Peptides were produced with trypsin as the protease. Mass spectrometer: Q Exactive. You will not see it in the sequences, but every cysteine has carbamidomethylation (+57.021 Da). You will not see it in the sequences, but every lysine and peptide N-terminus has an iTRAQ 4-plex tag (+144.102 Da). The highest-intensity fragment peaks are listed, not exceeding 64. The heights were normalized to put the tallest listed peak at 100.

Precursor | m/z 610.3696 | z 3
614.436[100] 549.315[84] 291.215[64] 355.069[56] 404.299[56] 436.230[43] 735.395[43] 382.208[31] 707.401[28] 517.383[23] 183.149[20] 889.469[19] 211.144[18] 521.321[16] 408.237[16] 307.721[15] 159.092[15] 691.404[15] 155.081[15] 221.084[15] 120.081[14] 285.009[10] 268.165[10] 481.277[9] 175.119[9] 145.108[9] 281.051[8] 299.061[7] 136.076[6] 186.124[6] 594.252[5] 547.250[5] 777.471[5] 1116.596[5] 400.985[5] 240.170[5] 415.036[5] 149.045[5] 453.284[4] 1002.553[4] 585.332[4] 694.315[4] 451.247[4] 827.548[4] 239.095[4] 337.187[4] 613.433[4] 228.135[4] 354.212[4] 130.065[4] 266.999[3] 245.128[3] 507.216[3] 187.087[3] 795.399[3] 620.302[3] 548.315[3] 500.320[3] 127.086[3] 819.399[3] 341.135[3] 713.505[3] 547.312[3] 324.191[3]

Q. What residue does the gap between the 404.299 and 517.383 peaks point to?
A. Between the peaks lies a gap of 113.084, matching leucine or isoleucine (L/I), for which the residue mass is 113.084.

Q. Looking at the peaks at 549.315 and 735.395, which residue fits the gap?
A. Here the gap is 186.080, a match for tryptophan (W) with its residue mass of 186.079.

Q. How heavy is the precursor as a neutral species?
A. 1828.087 Da, the result of (m/z minus 1.00728) times 3.

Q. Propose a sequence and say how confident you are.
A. SGFLWPGLNVPLIK
ID confidence: near certain, 99%

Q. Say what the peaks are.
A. imm F at 120.081, internal PG-28 at 127.086, intact tag at 145.108, internal PG at 155.081, imm W at 159.092, internal PL-28 at 183.149, internal PL at 211.144, internal LN at 228.135, internal PGL at 268.165, y1 at 291.215, y4^2+ at 307.721, internal PGLN at 382.208, y2 at 404.299, a3 at 408.237, b3 at 436.230, internal PGLNV at 481.277, y3 at 517.383, a4 at 521.321, b4 at 549.315, y4 at 614.436, a5 at 707.401, y5 at 713.505, b5 at 735.395, y6 at 827.548, b7 at 889.469, b8 at 1002.553, b9 at 1116.596